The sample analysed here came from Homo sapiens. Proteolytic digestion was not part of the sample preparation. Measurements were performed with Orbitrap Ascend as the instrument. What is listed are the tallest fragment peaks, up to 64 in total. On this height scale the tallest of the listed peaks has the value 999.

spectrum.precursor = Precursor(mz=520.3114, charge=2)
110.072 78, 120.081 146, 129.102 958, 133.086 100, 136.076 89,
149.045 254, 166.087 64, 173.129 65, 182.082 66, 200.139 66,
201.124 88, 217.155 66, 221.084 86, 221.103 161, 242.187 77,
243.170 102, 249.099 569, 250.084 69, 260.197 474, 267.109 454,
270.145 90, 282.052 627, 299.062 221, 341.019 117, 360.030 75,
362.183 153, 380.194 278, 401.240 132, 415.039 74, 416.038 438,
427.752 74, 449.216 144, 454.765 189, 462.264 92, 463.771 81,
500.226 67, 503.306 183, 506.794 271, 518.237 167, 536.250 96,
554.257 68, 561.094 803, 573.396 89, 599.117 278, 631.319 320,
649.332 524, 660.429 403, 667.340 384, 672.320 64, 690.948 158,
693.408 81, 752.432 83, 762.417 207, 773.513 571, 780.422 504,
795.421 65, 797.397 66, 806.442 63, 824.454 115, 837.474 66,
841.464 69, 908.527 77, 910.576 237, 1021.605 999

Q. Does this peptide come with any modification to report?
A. None to report.

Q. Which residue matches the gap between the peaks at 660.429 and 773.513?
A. A difference of 113.084 is observed; it matches leucine or isoleucine (L/I), residue mass 113.084.

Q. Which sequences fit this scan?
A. EHISSLIKL 99%

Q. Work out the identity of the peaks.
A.
mz,ion
260.197,y2
573.396,y5
660.429,y6
773.513,y7
910.576,y8
267.109,b2
380.194,b3
554.257,b5
667.340,b6
780.422,b7
908.527,b8
454.765,b8(2+)
242.187,y2-H2O
243.170,y2-NH3
249.099,b2-H2O
362.183,b3-H2O
449.216,b4-H2O
536.250,b5-H2O
649.332,b6-H2O
762.417,b7-H2O
752.432,a7
173.129,internal IS-CO
201.124,internal IS
401.240,internal ISSL
110.072,H immonium

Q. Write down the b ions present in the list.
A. b2, b3, b5, b6, b7 and b8.